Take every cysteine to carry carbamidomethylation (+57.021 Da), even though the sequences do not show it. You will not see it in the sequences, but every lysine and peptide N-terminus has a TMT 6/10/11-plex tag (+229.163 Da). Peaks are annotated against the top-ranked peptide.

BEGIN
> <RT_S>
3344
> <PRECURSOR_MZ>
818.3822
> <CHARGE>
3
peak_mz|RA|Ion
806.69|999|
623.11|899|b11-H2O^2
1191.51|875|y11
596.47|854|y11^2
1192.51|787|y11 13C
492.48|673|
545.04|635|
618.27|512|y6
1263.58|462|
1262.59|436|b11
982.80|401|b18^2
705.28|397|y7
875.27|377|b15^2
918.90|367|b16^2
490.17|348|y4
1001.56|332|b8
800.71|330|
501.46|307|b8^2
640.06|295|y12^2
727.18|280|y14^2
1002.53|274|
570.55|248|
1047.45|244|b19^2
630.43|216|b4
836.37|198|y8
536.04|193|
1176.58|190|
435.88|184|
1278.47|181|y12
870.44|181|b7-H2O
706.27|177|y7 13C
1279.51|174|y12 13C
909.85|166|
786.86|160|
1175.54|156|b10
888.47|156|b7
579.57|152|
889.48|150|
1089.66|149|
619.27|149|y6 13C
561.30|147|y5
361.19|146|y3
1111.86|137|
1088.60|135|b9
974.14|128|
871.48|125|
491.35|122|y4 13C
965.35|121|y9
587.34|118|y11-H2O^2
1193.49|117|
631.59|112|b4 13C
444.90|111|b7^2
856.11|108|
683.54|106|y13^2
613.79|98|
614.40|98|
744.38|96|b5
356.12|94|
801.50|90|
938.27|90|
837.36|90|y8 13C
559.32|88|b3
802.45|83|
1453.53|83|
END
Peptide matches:
#1 TDLANGSLSSSPEEMSGAEEGR (0.99)
Modifications: only the fixed ones; Chemical formula: C95[13C]4H162N27[15N]O42S; Monoisotopic mass: 2452.1227 Da; Precursor error: +0.9 ppm; Backbone bonds with an ion: 15 of 21; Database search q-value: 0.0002; Protein: DDB1- and CUL4-associated factor 8 (DCAF8, Q5TAQ9); Observed mass: 2452.125 Da; Residues whose order the peaks leave open: T1-L3, G6-S7, P12-E13, E20-R22

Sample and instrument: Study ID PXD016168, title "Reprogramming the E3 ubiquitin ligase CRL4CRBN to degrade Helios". The biological source of the sample is Homo sapiens. Experimental condition: run type: fraction series; strain: Jurkat; material: cells; health: T-cell acute lymphoblastic leukemia cell line; time: 4 hours; tmt channels: vehicle (DMSO) x3, ALV1 1 µM, ALV2 1 µM; fraction: 4. Enzymatic digestion was performed using trypsin. These are CID spectra acquired on Orbitrap Fusion Lumos. Fragments were measured at unit resolution, so match them within 0.5 m/z.